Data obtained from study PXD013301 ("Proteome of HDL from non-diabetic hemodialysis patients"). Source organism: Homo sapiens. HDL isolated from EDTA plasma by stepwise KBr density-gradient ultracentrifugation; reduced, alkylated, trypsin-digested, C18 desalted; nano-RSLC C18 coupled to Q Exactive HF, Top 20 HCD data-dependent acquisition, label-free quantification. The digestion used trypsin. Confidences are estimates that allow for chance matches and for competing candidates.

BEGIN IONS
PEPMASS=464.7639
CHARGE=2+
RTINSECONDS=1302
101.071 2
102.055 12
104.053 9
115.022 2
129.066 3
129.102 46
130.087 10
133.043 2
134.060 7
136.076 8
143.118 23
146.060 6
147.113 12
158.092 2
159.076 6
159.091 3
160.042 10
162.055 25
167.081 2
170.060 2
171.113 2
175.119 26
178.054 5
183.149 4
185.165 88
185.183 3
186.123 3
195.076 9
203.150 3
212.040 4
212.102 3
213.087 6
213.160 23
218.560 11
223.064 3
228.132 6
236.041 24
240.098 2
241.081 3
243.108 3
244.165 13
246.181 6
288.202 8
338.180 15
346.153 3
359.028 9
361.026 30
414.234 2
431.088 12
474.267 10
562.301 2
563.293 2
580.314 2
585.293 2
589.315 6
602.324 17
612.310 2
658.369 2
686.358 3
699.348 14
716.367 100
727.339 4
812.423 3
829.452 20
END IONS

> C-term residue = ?
The residue is arginine (R).

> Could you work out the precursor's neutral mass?
927.513 Da, which is the difference m/z − 1.00728 multiplied by 2.

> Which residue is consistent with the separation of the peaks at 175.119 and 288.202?
The distance between the peaks is 113.083, which fits the residue mass of leucine or isoleucine (L/I), 113.084.

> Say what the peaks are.
y1 = 175.119; y2 = 288.202; y3 = 474.267; y4 = 602.324; y5 = 716.367; y6 = 829.452; b2 = 213.160; y1-NH3 = 158.092; y4-NH3 = 585.293; y5-NH3 = 699.348; y6-NH3 = 812.423; a2 = 185.165; internal LN = 228.132; internal NQ = 243.108; imm Q = 101.071

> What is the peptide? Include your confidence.
VLNQE[Carbamidomethyl]LR
P(correct): 90%

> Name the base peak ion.
For m/z 716.367, the assignment is y5: the last 5 residues (NQELR), charge 1+.

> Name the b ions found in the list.
b2.

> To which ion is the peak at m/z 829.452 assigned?
m/z 829.452 = y6; the last 6 residues (LNQELR), charge 1+.